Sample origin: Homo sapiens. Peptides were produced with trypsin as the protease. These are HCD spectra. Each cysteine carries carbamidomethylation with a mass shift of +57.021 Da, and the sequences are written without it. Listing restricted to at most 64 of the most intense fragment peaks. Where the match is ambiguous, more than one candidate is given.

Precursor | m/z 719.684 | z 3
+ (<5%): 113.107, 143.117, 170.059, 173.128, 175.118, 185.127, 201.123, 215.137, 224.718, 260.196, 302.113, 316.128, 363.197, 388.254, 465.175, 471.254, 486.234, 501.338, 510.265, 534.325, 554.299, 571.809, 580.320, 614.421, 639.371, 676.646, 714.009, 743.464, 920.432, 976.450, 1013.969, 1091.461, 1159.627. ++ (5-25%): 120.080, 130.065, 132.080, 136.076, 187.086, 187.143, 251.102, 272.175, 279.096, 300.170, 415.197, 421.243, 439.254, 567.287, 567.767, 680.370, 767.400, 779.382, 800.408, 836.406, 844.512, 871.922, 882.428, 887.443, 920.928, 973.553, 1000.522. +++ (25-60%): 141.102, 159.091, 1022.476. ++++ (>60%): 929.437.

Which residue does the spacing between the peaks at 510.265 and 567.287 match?
The spacing comes out at 57.022. That corresponds to glycine (G), residue mass 57.021.

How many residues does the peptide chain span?
Residue count: 19.

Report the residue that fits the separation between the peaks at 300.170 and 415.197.
It works out to 115.027, which fits aspartate (D) (residue mass 115.027).

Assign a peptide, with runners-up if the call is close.
IWDANGSRDFLDSLGFSTR (almost certain)

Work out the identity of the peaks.
175.118 → y(1)
363.197 → y(3)
510.265 → y(4)
567.287 → y(5)
680.370 → y(6)
767.400 → y(7)
882.428 → y(8)
779.382 → y(14)++
836.406 → y(15)++
871.922 → y(16)++
929.437 → y(17)++
1022.476 → y(18)++
300.170 → b(2)
415.197 → b(3)
486.234 → b(4)
920.432 → y(17)-H2O++
920.928 → y(17)-NH3++
1013.969 → y(18)-NH3++
272.175 → a(2)
714.009 → prec-NH3+++
173.128 → SL-CO internal
201.123 → SL internal
302.113 → WD internal
120.080 → F immonium
159.091 → W immonium

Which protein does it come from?
Thymidylate synthase (TYMS, P04818), residues 108 to 126.

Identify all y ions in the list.
y1, y3, y4, y5, y6, y7, y8, y14, y15, y16, y17 and y18.

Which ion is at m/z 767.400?
The ion y(7) gives the peak at m/z 767.400; it corresponds to the last 7 residues (SLGFSTR), charge 1+.